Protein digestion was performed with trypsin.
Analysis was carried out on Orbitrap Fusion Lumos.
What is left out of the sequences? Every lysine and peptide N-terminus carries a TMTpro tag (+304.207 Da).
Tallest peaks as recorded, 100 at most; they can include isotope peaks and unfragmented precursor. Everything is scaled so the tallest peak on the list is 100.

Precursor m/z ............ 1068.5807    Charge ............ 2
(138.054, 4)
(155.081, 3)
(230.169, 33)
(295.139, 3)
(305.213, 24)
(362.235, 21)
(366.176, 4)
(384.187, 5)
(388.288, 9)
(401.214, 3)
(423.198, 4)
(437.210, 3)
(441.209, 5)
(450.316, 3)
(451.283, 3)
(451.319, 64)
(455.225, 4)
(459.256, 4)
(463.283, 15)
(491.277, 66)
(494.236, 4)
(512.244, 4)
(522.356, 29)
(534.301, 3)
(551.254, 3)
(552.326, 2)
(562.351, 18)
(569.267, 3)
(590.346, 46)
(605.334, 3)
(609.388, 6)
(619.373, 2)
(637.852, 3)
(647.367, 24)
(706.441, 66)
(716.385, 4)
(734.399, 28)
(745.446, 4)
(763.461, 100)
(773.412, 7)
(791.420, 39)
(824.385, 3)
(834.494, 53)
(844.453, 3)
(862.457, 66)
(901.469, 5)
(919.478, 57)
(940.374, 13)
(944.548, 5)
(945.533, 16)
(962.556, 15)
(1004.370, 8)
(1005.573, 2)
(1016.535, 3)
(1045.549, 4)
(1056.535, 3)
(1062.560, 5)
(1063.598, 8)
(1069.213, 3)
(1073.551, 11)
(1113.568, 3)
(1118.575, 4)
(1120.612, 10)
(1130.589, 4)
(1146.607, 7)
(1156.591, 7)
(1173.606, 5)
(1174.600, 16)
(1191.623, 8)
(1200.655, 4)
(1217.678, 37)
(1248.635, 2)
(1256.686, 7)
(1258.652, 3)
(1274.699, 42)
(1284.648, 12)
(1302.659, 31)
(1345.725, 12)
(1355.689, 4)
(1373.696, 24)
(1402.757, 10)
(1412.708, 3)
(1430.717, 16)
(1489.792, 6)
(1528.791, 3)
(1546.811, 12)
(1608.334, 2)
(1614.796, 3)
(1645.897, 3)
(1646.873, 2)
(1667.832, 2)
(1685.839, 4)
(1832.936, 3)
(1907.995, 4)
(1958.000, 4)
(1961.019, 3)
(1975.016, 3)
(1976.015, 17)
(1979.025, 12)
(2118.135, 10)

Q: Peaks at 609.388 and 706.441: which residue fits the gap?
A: Between the peaks lies a gap of 97.053, matching proline (P), for which the residue mass is 97.053.

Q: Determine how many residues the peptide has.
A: Number of residues: 18.

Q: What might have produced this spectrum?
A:
1. GEVGSGAGPGTQAGPSAK [99%]

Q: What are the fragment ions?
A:
763.461 → y5
706.441 → y4
862.457 → b7
491.277 → b2
451.319 → y1
919.478 → b8
834.494 → y6
590.346 → b3
1274.699 → y11
791.420 → b6
1217.678 → y10
1302.659 → b12
522.356 → y2
734.399 → b5
647.367 → b4
305.213 → tag ion
1373.696 → b13
362.235 → b1
562.351 → a3
1174.600 → b11
1430.717 → b14
945.533 → y7-NH3
463.283 → a2
962.556 → y7
1284.648 → b12-H2O
1345.725 → y12
1546.811 → y15
1073.551 → b10
1402.757 → y13
1063.598 → y8
1146.607 → a11
773.412 → b6-H2O
1256.686 → y11-H2O
1156.591 → b11-H2O
1489.792 → y14
609.388 → y3
901.469 → b8-H2O
944.548 → y7-H2O
384.187 → int. PGTQ
1685.839 → b17
512.244 → int. PGTQAG
745.446 → y5-H2O
1200.655 → y10-NH3
455.225 → int. PGTQA
1355.689 → b13-H2O
716.385 → b5-H2O
1016.535 → b9
1614.796 → b16
1528.791 → y15-H2O
155.081 → int. GP
1412.708 → b14-H2O
844.453 → b7-H2O
637.852 → y11++
619.373 → a4
1667.832 → b17-H2O

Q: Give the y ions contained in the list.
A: y1, y2, y3, y4, y5, y6, y7, y8, y10, y11, y12, y13, y14 and y15.

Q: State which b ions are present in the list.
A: b1, b2, b3, b4, b5, b6, b7, b8, b9, b10, b11, b12, b13, b14, b16 and b17.